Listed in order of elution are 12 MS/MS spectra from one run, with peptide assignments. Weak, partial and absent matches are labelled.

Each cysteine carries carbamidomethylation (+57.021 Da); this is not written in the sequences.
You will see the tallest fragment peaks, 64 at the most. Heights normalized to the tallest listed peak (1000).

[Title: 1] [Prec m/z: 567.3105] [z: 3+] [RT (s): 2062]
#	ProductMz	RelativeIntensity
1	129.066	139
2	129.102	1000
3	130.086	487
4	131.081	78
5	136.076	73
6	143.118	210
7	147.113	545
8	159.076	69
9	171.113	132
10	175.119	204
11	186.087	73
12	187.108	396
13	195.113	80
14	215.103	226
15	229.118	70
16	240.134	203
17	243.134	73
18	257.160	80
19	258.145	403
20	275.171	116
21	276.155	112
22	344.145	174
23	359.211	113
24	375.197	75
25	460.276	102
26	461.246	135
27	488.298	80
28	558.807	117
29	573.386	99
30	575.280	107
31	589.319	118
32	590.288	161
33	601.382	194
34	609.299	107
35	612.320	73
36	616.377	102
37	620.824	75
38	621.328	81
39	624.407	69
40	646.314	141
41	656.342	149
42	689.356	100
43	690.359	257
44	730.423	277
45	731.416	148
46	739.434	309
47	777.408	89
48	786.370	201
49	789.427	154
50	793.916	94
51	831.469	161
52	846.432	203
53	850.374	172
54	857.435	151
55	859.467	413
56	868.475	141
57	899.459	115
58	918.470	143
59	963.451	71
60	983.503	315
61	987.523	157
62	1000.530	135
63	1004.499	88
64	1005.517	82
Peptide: none found

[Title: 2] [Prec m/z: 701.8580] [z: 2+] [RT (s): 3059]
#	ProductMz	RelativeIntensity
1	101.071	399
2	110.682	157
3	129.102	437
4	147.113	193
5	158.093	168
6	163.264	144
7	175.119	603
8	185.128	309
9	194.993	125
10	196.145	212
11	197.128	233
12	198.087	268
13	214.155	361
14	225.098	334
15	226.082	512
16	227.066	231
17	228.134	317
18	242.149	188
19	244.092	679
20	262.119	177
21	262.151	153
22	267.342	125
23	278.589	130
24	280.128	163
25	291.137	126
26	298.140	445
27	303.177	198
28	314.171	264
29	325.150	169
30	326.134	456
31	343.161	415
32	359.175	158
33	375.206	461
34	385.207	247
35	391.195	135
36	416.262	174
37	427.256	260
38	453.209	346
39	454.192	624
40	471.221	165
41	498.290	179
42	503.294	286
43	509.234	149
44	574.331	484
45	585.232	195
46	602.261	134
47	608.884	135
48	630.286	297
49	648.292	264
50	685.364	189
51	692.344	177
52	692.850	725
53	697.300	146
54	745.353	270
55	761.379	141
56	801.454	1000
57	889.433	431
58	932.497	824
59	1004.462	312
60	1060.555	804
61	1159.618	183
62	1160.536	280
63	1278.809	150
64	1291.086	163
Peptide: no peptide assigned

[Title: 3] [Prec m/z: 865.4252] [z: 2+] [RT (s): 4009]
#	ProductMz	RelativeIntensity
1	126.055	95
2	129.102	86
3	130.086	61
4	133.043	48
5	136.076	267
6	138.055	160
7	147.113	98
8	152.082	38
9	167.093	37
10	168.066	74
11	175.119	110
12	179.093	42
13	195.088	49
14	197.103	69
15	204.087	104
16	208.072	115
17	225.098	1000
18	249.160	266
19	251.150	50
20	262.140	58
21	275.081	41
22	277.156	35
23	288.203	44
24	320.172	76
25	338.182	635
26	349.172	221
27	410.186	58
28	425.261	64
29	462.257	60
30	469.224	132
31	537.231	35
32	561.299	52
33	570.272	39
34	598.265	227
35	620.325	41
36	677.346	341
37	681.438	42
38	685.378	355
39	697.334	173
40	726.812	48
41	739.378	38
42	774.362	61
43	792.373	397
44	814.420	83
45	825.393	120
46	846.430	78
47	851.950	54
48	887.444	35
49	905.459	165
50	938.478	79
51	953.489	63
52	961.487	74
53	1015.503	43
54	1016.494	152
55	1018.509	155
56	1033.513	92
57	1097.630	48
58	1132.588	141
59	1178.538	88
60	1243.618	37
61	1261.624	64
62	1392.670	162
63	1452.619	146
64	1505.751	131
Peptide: no confident match

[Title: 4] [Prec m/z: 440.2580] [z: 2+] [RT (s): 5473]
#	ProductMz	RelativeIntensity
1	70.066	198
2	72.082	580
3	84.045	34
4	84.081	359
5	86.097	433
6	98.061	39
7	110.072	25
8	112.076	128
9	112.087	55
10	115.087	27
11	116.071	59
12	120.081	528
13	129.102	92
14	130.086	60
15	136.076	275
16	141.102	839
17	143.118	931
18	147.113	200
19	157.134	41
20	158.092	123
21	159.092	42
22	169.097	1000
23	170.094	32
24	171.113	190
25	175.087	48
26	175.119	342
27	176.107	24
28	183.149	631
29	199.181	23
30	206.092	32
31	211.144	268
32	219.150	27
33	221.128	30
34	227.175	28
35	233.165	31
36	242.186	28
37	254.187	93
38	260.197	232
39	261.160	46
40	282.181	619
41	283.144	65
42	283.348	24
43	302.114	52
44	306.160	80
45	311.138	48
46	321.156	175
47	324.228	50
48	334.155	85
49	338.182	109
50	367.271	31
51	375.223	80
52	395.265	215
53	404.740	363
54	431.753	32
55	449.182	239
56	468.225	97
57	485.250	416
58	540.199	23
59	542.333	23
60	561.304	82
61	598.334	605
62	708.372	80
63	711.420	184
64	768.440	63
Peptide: unidentified

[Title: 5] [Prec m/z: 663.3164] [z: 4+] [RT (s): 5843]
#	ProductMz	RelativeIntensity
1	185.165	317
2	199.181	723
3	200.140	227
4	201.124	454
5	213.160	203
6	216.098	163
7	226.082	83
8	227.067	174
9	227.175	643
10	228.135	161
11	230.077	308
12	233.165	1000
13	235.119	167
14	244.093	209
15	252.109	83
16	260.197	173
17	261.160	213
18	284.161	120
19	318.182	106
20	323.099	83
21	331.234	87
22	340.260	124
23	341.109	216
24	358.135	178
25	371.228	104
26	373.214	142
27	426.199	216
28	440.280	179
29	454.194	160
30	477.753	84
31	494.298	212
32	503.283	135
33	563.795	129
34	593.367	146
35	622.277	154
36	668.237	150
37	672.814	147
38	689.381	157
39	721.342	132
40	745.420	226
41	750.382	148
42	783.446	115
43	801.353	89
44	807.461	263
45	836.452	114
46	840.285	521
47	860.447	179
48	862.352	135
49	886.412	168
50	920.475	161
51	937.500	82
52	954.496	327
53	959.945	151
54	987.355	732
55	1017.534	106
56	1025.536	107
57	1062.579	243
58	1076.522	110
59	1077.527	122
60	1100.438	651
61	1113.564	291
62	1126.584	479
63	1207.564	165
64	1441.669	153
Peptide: no reliable match
Several fragments fit a peptide of similar m/z: TVTAM[Oxidation]DVVYALK, 2+, precursor 663.85. Ions: 201.124: b2, 260.197: y2, 331.234: y3, 494.298: y4, 593.367: y5, 807.461: y7, 954.496: y8, 1025.536: y9, 1126.584: y10

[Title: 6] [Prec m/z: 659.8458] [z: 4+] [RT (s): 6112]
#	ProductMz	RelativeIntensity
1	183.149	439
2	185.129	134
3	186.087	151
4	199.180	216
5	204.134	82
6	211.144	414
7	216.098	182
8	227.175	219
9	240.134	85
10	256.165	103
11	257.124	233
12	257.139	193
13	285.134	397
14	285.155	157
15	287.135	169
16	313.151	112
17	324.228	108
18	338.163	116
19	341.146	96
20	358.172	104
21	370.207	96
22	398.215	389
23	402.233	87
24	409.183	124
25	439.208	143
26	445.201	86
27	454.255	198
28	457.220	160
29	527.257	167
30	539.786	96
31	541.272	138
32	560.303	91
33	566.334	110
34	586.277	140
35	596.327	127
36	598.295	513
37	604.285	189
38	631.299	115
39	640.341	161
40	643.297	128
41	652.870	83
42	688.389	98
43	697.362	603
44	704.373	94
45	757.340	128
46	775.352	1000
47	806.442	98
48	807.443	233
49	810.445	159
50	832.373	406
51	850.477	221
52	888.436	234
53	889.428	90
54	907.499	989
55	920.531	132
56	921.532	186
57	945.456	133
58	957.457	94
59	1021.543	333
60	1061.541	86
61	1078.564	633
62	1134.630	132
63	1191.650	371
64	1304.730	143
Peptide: unknown

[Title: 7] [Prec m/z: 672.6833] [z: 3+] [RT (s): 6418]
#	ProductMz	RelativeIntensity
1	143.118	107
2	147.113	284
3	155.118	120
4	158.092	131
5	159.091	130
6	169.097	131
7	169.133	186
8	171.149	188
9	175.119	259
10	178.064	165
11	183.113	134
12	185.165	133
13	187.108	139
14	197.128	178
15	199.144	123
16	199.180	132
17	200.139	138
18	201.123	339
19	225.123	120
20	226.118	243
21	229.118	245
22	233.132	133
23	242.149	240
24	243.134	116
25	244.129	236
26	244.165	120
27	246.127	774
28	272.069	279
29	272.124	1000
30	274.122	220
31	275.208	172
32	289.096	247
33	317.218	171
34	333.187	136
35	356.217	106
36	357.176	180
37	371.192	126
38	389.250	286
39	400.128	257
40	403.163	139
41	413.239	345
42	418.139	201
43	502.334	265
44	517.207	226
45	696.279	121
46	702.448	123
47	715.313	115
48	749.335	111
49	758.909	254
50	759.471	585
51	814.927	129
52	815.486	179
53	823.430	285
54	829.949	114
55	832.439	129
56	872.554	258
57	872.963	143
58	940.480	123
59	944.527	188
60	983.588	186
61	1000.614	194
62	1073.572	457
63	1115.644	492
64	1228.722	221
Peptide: no reliable match

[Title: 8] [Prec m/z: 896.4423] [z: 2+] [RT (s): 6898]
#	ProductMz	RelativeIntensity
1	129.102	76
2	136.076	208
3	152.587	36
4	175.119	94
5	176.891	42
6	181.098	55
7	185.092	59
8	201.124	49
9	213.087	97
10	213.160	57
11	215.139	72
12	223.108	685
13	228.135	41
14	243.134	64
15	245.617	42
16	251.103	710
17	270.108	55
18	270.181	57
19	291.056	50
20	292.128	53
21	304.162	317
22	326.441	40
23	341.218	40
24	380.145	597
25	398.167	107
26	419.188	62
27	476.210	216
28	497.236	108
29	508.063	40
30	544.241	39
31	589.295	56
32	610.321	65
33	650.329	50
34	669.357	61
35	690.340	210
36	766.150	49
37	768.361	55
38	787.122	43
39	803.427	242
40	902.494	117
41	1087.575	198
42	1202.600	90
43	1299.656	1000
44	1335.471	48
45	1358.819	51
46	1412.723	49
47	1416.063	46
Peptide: unassigned

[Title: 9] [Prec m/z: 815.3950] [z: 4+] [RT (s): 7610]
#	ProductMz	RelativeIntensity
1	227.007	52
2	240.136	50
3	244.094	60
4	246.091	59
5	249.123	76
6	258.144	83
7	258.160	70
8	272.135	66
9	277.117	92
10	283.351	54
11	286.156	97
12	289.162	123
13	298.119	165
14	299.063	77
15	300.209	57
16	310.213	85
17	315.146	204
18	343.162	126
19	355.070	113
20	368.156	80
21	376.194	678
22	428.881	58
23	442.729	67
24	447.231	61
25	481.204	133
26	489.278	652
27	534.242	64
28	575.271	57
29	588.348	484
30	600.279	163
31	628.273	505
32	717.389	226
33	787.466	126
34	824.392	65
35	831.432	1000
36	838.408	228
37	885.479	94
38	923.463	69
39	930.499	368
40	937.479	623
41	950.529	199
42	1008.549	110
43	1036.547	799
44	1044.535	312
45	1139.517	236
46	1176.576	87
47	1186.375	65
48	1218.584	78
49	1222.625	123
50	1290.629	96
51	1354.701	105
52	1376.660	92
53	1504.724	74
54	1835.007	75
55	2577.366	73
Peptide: no confident match

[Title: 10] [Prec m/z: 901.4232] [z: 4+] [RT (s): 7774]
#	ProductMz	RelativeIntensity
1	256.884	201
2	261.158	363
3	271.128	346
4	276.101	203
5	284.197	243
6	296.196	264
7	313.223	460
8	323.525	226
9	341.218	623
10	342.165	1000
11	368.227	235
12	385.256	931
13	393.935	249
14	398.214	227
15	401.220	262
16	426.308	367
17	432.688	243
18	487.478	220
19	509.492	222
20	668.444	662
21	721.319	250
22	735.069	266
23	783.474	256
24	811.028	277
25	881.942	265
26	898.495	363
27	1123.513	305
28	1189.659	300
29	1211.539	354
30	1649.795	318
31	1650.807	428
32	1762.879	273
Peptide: unknown

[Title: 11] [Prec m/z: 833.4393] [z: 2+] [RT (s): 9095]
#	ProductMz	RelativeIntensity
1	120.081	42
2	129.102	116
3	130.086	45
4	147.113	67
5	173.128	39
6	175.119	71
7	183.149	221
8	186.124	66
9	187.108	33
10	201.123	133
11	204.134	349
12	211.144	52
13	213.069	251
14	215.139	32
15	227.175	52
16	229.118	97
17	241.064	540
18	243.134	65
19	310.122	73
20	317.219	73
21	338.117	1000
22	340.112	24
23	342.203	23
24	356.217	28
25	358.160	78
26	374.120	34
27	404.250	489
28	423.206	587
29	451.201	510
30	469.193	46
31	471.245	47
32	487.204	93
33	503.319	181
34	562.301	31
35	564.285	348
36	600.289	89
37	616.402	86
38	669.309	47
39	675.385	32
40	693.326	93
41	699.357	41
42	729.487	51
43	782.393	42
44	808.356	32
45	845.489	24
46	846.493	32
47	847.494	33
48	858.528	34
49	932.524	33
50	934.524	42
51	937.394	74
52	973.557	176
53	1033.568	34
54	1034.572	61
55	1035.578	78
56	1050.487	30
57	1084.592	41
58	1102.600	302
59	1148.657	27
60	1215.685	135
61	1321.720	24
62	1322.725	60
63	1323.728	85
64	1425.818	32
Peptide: no confident match

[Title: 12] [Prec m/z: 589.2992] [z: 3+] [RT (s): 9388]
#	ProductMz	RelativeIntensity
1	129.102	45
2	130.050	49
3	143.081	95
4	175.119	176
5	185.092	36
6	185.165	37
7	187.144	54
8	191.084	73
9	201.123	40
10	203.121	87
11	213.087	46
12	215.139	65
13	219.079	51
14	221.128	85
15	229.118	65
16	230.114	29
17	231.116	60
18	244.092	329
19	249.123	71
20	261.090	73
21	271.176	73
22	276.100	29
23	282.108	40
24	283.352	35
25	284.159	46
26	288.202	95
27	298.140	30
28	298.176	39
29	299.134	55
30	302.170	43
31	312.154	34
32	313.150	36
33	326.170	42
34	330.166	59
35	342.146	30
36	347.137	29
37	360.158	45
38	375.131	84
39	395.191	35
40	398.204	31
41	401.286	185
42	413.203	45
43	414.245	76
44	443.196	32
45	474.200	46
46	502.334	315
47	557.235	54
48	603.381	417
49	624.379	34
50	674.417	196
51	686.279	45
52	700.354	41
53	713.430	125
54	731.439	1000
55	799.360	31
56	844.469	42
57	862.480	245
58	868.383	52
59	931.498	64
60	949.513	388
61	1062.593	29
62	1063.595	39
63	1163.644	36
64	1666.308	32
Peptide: no peptide assigned

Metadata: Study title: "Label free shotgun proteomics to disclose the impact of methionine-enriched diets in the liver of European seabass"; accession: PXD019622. The sample was taken from Dicentrarchus labrax. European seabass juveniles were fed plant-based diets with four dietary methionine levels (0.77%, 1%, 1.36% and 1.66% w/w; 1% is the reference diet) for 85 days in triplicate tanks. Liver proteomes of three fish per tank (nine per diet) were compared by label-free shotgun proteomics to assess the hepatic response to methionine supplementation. Recorded for this sample: material: liver; time: 85 days of feeding. Proteolysis was carried out with trypsin. The mass spectrometer was Q Exactive.